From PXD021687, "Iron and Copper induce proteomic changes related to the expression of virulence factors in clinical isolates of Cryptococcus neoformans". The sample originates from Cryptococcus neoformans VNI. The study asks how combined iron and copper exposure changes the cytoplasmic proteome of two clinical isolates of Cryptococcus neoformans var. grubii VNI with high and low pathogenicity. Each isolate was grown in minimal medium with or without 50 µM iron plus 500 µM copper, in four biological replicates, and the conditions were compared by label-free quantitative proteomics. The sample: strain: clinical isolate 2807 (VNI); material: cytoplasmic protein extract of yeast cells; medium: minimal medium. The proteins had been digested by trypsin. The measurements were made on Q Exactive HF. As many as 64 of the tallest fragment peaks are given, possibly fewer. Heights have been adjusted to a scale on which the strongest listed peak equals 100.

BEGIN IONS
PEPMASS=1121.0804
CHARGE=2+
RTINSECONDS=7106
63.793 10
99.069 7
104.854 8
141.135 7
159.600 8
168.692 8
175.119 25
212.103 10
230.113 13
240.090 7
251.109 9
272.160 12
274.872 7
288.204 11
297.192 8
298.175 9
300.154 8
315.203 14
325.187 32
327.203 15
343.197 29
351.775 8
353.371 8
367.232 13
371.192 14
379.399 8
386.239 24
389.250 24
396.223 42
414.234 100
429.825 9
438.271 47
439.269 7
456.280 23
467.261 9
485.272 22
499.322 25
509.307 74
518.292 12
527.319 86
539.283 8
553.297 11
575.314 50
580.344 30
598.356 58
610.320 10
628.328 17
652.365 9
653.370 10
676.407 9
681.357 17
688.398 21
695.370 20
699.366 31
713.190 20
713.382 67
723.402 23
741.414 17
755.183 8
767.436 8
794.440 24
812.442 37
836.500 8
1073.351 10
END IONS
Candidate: AASLALADVPEANSGWLGETIR, 99%
Modifications: none; Elemental formula: C98H157N27O33; Mass error: +1.1 ppm; Explained intensity: 65%; Bond coverage: 13 of 21; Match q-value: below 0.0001; Protein match: Acetyltransferase component of pyruvate dehydrogenase complex (CNAG_01120, J9VNN1); Position in protein: 311-332; Observed mass: 2240.146 Da
Annotated peaks:
175.12 → y1
288.20 → y2
389.25 → y3
518.29 → y4
575.31 → y5
688.40 → y6
230.11 → b3
343.20 → b4
414.23 → b5
527.32 → b6
598.36 → b7
713.38 → b8
812.44 → b9
212.10 → b3-H2O
325.19 → b4-H2O
396.22 → b5-H2O
509.31 → b6-H2O
580.34 → b7-H2O
695.37 → b8-H2O
794.44 → b9-H2O
315.20 → a4
386.24 → a5
499.32 → a6
272.16 → internal-ASL
300.15 → internal-LAD
371.19 → internal-ALAD